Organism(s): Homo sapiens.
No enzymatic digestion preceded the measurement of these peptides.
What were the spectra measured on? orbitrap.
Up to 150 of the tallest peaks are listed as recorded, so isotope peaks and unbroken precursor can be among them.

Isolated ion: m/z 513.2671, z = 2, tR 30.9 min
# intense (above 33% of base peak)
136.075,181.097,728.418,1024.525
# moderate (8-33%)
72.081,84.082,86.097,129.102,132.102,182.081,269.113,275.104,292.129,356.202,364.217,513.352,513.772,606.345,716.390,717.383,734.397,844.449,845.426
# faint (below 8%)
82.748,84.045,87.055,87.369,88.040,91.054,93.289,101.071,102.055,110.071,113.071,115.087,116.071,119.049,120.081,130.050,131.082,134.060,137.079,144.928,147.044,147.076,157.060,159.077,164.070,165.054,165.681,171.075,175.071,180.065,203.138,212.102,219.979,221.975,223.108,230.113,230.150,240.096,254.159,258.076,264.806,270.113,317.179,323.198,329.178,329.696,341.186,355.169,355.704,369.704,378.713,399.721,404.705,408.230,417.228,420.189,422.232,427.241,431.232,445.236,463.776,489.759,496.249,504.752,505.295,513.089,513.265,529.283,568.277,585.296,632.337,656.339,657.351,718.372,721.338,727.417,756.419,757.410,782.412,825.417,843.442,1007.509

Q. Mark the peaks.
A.
132.102	y1
203.138	y2
505.295	y5
606.345	y6
734.397	y7
292.129	b2
420.189	b3
716.390	y7-18
717.383	y7-17
844.449	y8-18
845.426	y8-17
275.104	b2-17
504.752	parent-17^2
513.265	parent^2
317.179	int TKS
445.236	int QTKS
84.045	imm(Q-17)
84.082	imm(K-17)
86.097	imm(L/I)
101.071	imm(Q)
136.075	imm(Y)
137.079	imm(Y) isotope

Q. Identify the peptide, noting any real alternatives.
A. YQQTKSSAL, 99%

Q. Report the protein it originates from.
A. Unconventional myosin-Ib (MYO1B, O43795), residues 747 to 755.

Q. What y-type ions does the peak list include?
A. y1, y2, y5, y6 and y7.

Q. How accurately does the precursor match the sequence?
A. Since the calculated m/z is 513.2667, the error works out to +0.7 ppm.

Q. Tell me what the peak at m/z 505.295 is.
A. Ion: y5. m/z: 505.295. Corresponds to the last 5 residues (KSSAL), charge 1+.